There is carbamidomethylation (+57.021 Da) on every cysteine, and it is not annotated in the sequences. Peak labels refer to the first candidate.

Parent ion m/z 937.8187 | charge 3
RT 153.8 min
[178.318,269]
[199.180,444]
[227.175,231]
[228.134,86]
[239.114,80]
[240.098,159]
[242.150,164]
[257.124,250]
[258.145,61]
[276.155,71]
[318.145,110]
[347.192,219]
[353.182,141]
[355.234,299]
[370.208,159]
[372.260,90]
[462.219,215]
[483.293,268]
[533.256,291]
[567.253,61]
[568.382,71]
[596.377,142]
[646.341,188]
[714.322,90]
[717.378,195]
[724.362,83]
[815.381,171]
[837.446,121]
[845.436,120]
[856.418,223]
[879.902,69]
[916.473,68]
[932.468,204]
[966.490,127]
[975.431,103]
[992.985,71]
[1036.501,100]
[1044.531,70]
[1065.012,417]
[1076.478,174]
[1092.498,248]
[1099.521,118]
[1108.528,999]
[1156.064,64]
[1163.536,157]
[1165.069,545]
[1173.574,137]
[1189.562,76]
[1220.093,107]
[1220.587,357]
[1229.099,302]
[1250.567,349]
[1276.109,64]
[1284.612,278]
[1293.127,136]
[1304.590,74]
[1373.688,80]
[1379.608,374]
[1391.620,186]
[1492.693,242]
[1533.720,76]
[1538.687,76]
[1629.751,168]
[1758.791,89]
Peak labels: 276.16 -> y2 +EK | 347.19 -> y3 +A | 462.22 -> y4 +D | 533.26 -> y5 +A | 646.34 -> y6 +L | 717.38 -> y7 +A | 845.44 -> y8 +Q | 932.47 -> y9 +S | 1092.50 -> y10 +C | 1163.54 -> y11 +A | 1250.57 -> y12 +S | 1379.61 -> y13 +E | 1492.69 -> y14 +L | 1629.75 -> y15 +H | 815.38 -> y15(2+) | 1758.79 -> y16 +E | 879.90 -> y16(2+) | 992.99 -> y18(2+) +LL | 1036.50 -> y19(2+) +S | 1065.01 -> y20(2+) +G | 1108.53 -> y21(2+) +S | 1165.07 -> y22(2+) +L | 1229.10 -> y23(2+) +Q | 1293.13 -> y24(2+) +Q | 227.18 -> b2 +LL | 355.23 -> b3 +Q | 483.29 -> b4 +Q | 596.38 -> b5 +L | 258.15 -> y2-H2O | 1099.52 -> y21-H2O(2+) | 1156.06 -> y22-H2O(2+) | 1220.09 -> y23-H2O(2+) | 1220.59 -> y23-NH3(2+) | 1284.61 -> y24-NH3(2+) | 199.18 -> a2 | 568.38 -> a5 | 242.15 -> internal-LQ | 257.12 -> internal-QQ | 370.21 -> internal-LQQ
Best match: LLQQLSGSLLEHLESACSQALADAEK, highly likely
Modified residues: only the fixed ones
Formula: C119H199N33O43S
Calculated mass: 2810.4120 Da
Share of listed intensity explained: 76%
Peptide ends: one end was not made by the enzyme
Order not fixed by the main ion series: E25-K26

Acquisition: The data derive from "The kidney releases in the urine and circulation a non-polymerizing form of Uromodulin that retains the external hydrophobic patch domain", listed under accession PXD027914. Recorded for this sample: organism: Homo sapiens; method: Orbitrap Fusion Lumos, trypsin digest, EThcD. The peptides come from proteins digested with trypsin. Dissociation method: HCD.